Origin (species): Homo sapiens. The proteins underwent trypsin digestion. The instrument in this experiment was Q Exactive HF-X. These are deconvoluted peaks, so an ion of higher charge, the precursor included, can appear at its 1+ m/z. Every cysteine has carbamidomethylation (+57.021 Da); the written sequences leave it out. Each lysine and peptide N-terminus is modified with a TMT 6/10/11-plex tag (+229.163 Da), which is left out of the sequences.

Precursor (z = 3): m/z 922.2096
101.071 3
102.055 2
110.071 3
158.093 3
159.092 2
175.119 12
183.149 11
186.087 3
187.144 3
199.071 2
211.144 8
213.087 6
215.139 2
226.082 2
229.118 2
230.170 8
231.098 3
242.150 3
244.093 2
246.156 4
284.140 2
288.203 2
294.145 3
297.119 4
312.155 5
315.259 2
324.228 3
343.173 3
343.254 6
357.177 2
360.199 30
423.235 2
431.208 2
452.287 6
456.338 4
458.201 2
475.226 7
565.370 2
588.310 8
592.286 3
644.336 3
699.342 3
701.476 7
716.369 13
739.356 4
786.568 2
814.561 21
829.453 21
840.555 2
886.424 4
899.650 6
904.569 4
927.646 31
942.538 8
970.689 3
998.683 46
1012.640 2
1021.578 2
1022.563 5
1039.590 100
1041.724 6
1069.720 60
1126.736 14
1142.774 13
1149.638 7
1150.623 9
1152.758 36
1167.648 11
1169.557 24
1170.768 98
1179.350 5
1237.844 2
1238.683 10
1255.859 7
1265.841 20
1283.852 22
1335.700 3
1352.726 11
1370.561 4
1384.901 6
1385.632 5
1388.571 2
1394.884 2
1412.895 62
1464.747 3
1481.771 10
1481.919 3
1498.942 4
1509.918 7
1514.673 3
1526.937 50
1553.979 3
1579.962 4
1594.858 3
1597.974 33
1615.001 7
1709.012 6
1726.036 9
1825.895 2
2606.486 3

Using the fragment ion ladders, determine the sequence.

Since the precursor at m/z 922.2096 has charge 3+, its neutral mass is 2763.607 Da.

y ions, from the C-terminus, starting at water plus a proton (19.018):
y1 175.119: +156.101 = R
y2 246.156: +71.037 = A
y3 360.199: +114.043 = N
y4 475.226: +115.027 = D
y5 588.310: +113.084 = L/I
y6 716.369: +128.059 = Q
y7 829.453: +113.084 = L/I
y8 942.538: +113.085 = L/I
y9 1039.590: +97.052 = P
y10 1167.648: +128.058 = Q
y11 1238.683: +71.035 = A
y12 1352.726: +114.043 = N
y13 1481.771: +129.045 = E
y14 1594.858: +113.087 = L/I
The gap from the last y ion to the whole peptide (MH+) is 1169.76, which corresponds to an open gap

For the b series, read from the N-terminus and start from a proton (1.007):
b2 701.476: +700.469 = possibly K(+229.16) + N, after taking off the terminal +229.16
b3 814.561: +113.085 = L/I
b4 927.646: +113.085 = L/I
b5 998.683: +71.037 = A
b6 1069.720: +71.037 = A
b7 1170.768: +101.048 = T
b8 1283.852: +113.084 = L/I
b9 1412.895: +129.043 = E
b10 1526.937: +114.042 = N
b11 1597.974: +71.037 = A
b12 1726.036: +128.062 = Q

Together the steps give [700.469 Da]LLAATLENAQPLLQLDNAR, with each open stretch written as its mass. Leu and Ile weigh the same, so both are written L.

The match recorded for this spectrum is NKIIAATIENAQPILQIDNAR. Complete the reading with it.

(+229.16)-NK(+229.16) accounts for the 700.469 gap (calc. 700.464).
The whole peptide comes to 2763.601 Da, against 2763.607 measured.

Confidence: 0.99
Fragment assignments: 1039.59: y9, 1170.77: b7, 1412.90: b9, 1069.72: b6, 1526.94: b10, 998.68: b5, 1152.76: b7-18, 1597.97: b11, 927.65: b4, 360.20: y3, 1283.85: b8, 814.56: b3, 829.45: y7, 1265.84: b8-18, 1142.77: a7, 716.37: y6, 175.12: y1, 183.15: internal PI-28, 1167.65: y10, 1352.73: y12, 1238.68: y11, 1481.77: y13, 1726.04: b12, 1150.62: y10-17, 230.17: whole tag, 211.14: internal PI, 588.31: y5, 942.54: y8, 1149.64: y10-18, 701.48: b2, 1255.86: a8, 1509.92: b10-17, 475.23: y4, 899.65: a4, 1041.72: a6, 1709.01: b12-17, 452.29: internal QPIL, 1384.90: a9, 1022.56: y9-17, 1579.96: b11-18, 246.16: y2, 1498.94: a10, 186.09: internal NA, 324.23: internal PIL, 101.07: Imm-Q, 158.09: y1-17, 1464.75: y13-17, 242.15: internal LQ, 343.17: y3-17, 1335.70: y12-17, 699.34: y6-17, 1594.86: y14, 187.14: internal TI-28, 229.12: internal ID, 1394.88: b9-18, 244.09: internal EN, 102.06: Imm-E, 357.18: internal IEN, 458.20: y4-17, 215.14: internal TI, 226.08: internal EN-18, 1021.58: y9-18, 565.37: internal PILQI, 786.57: a3